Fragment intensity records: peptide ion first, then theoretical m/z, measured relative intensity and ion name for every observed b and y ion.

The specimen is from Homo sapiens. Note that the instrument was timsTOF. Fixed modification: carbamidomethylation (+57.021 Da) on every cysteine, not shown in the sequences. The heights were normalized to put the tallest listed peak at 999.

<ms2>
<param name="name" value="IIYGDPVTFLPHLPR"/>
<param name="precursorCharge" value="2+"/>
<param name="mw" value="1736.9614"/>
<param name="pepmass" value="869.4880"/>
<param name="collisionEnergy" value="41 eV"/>
<masses>227.175 272.172 390.239 522.315 562.287 619.367 732.452 758.408 859.456 879.520 980.568 1006.524 1079.636 1119.609 1176.689 1291.716 1348.737 1466.804 1624.885</masses>
<heights>609 814 834 364 483 999 324 562 807 430 536 218 490 834 443 318 490 370 377</heights>
<ion>"b2" "y2" "b3" "y4" "b5" "y5" "y6" "b7" "b8" "y7" "y8" "b9" "y9" "b10" "y10" "y11" "y12" "b13" "y14"</ion>
</ms2>

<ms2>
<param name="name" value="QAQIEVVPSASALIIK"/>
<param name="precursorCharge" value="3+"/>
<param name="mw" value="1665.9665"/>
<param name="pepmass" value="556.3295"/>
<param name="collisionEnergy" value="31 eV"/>
<masses>200.103 328.162 373.281 401.755 441.246 450.282 486.365 557.402 570.288 644.434 669.357 715.471 768.425 802.503 899.556 1181.616</masses>
<heights>143 67 118 127 159 999 114 163 105 165 561 148 104 451 818 43</heights>
<ion>"b2" "b3" "y3" "y8^2" "b4" "y9^2" "y4" "y5" "b5" "y6" "b6" "y7" "b7" "y8" "y9" "b12"</ion>
</ms2>

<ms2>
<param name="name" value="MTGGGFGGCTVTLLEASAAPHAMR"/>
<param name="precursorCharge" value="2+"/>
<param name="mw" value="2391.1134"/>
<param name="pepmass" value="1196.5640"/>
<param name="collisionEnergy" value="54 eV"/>
<masses>377.197 551.228 611.308 665.271 682.345 753.382 825.302 840.414 911.452 926.349 1025.418 1040.494 1126.466 1153.578 1239.550 1367.710 1552.713</masses>
<heights>947 669 700 360 515 608 844 618 618 669 391 793 402 474 999 556 896</heights>
<ion>"y3" "b6" "y5" "b8" "y6" "y7" "b9" "y8" "y9" "b10" "b11" "y10" "b12" "y11" "b13" "y13" "b16"</ion>
</ms2>